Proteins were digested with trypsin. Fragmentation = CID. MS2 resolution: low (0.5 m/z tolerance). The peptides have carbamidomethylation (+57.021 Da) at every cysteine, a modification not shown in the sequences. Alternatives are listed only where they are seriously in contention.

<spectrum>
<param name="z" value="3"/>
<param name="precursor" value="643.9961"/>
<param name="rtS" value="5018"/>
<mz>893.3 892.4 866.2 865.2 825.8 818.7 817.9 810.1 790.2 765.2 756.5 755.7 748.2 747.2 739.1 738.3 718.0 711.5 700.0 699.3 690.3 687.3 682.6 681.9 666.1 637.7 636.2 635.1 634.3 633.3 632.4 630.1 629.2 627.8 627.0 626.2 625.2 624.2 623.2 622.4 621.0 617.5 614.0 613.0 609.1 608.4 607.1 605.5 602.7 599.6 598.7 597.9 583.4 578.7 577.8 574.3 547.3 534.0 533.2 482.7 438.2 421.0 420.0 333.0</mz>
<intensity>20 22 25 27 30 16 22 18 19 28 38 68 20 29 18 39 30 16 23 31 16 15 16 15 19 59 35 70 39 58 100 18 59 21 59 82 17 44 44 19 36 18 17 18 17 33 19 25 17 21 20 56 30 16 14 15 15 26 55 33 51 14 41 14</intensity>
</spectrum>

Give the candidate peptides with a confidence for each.
YLQNFVQATFNALSADK (99%)

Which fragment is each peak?
333.0 [y3] | 420.0 [y4] | 421.0 [y4 13C] | 482.7 [b8²⁺] | 533.2 [y5] | 534.0 [y5 13C] | 583.4 [y11²⁺] | 666.1 [b5] | 699.3 [b12²⁺] | 755.7 [b13²⁺] | 765.2 [b6] | 865.2 [y8] | 892.4 [b16²⁺]